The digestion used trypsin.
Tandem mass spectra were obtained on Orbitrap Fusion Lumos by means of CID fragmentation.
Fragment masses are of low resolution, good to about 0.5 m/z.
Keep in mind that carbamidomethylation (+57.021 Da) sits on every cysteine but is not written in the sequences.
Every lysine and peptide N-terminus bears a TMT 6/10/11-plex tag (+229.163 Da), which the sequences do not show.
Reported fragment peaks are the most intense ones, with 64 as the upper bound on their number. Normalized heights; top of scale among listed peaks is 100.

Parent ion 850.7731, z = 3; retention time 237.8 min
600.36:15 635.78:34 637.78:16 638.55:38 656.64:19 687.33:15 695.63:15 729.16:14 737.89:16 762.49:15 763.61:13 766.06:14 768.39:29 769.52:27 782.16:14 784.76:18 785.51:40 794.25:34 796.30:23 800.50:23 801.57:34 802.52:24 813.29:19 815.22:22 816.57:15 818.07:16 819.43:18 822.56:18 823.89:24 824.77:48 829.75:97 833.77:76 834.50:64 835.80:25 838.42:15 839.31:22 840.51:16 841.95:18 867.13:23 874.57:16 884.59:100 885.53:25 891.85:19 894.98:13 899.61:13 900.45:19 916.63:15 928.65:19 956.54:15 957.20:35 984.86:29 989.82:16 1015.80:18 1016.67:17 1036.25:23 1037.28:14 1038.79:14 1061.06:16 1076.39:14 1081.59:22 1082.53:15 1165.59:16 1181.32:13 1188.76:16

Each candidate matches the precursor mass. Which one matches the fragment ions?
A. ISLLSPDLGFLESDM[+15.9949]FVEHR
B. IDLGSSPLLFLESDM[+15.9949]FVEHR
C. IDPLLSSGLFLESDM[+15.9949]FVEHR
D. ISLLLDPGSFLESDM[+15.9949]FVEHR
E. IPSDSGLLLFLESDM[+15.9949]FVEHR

Result: D, ISLLLDPGSFLESDM[+15.9949]FVEHR.

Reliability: 0.99
Peak assignments:
* 687.33 = y5
* 834.50 = y6
* 1165.59 = y9
* 785.51 = y13++
* 833.77 = y14++
* 1061.06 = y18++
* 884.59 = b6
* 801.57 = b13++
* 1188.76 = b19++
* 638.55 = b4-H2O
* 885.53 = b6 13C